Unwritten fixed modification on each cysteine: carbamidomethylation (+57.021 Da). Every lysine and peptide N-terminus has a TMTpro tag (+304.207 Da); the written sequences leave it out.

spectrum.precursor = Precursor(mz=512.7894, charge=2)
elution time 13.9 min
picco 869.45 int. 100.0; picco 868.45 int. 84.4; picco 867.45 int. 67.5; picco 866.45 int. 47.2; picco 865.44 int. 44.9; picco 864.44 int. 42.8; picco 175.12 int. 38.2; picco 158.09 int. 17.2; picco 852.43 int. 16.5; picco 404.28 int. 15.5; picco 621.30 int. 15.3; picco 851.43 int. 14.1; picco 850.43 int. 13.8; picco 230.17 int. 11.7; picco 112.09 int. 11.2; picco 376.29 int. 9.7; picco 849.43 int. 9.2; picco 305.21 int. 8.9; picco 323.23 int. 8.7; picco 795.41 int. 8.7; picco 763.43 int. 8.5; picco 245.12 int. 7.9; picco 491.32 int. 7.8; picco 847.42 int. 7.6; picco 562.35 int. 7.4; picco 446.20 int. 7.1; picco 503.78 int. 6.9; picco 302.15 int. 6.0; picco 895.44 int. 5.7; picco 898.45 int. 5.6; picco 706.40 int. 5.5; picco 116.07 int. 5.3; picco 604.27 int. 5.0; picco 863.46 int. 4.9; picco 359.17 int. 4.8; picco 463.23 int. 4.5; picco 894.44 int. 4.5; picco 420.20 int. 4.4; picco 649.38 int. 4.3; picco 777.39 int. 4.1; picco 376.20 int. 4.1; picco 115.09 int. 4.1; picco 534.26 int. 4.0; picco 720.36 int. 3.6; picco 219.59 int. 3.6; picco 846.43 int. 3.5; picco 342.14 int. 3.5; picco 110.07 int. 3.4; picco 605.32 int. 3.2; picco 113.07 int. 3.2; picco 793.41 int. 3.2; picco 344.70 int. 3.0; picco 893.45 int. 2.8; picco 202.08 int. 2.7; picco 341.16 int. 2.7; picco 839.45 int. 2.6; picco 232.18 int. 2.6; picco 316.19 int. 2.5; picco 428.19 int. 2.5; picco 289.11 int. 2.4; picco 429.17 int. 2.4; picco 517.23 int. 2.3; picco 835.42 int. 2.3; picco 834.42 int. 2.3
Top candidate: VSASGGSR - confident, 99%
Formula: C35[13C]7H74N12[15N]2O15
Monoisotopic mass: 1023.5634 Da
Error: +0.9 ppm
Share of listed intensity explained: 27%
Backbone bonds with an ion: 7 of 7
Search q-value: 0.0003
Neutral mass: 1023.564 Da
Stretches of unproven order: none
Assignments: R-NH3 immonium (112.09), y(1)-NH3 (158.09), y(1) (175.12), SGG internal (202.08), y(2)-NH3 (245.12), SGGS internal (289.11), y(3)-NH3 (302.15), whole tag (305.21), y(4)-NH3 (359.17), y(4) (376.20), a(1) (376.29), b(1) (404.28), y(5)-NH3 (446.20), y(5) (463.23), b(2) (491.32), precursor-H2O++ (503.78), y(6)-NH3 (517.23), y(6) (534.26), b(3) (562.35), y(7)-NH3 (604.27), y(7) (621.30), b(4) (649.38), b(5) (706.40), b(6) (763.43)

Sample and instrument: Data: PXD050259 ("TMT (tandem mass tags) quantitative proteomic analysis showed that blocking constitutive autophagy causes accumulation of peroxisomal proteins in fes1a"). Species: Arabidopsis thaliana. Nine-day-old seedlings were lysed in SDT buffer, digested with trypsin by FASP, and 100 µg peptides per sample were TMT-labelled. The pooled peptides were fractionated and analysed by LC-MS/MS on a Q Exactive HF. Recorded for this sample: material: seedlings; medium: MS solid medium. Protease for the digest: trypsin. Spectra from Q Exactive HF, fragmentation method HCD.